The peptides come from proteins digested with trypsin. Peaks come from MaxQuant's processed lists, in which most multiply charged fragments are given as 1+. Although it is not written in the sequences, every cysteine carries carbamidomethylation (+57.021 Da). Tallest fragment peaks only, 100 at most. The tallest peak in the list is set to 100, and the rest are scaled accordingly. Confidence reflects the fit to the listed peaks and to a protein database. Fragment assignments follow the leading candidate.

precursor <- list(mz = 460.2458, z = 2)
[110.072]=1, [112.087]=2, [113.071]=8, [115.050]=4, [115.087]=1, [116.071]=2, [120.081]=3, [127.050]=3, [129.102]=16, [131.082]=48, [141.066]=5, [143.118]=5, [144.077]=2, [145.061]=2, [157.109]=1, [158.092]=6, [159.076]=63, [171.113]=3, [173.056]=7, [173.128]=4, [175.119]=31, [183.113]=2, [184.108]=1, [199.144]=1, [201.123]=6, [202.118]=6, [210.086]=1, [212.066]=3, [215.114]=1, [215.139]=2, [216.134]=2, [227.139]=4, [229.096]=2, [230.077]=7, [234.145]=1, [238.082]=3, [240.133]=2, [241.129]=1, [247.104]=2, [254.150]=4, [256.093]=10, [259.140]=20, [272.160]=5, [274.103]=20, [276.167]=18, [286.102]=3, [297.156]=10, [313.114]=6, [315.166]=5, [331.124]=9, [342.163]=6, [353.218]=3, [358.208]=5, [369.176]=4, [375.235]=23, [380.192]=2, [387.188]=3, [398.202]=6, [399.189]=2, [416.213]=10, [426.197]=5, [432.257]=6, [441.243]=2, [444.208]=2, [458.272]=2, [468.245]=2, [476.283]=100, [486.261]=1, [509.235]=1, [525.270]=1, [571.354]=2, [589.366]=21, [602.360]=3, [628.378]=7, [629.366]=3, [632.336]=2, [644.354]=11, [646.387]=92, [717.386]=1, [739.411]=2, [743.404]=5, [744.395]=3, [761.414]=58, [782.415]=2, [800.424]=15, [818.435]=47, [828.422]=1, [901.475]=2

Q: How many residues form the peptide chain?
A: The peptide is 9 residues long.

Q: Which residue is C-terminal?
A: R, that is, arginine.

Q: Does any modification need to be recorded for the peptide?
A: Negative.

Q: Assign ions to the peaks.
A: 112.087: immonium R-NH3 | 131.082: a2 | 141.066: b2-H2O | 143.118: GL-CO internal | 145.061: GD-CO internal | 157.109: y1-H2O | 158.092: y1-NH3 | 159.076: b2 | 171.113: GL internal | 173.056: GD internal | 173.128: TV-CO internal | 175.119: y1 | 183.113: TV-H2O internal | 201.123: TV internal | 215.139: LT internal | 230.077: GDG internal | 254.150: GLT-H2O internal | 256.093: b3-H2O | 259.140: y2-NH3 | 272.160: GLT internal | 274.103: b3 | 276.167: y2 | 313.114: b4-H2O | 331.124: b4 | 358.208: y3-NH3 | 375.235: y3 | 387.188: DGLT internal | 416.213: a5 | 426.197: b5-H2O | 444.208: b5 | 458.272: y4-H2O | 476.283: y4 | 571.354: y5-H2O | 589.366: y5 | 628.378: y6-H2O | 629.366: y6-NH3 | 646.387: y6 | 743.404: y7-H2O | 744.395: y7-NH3 | 761.414: y7 | 800.424: y8-H2O | 818.435: y8

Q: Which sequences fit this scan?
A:
1) TGDGLTVTR: 99%

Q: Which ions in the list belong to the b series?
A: b2, b3, b4 and b5.

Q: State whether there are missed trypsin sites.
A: No, none.

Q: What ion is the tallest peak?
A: The peak at m/z 476.283 is the ion y4, which here means the last 4 residues (TVTR), charge 1+.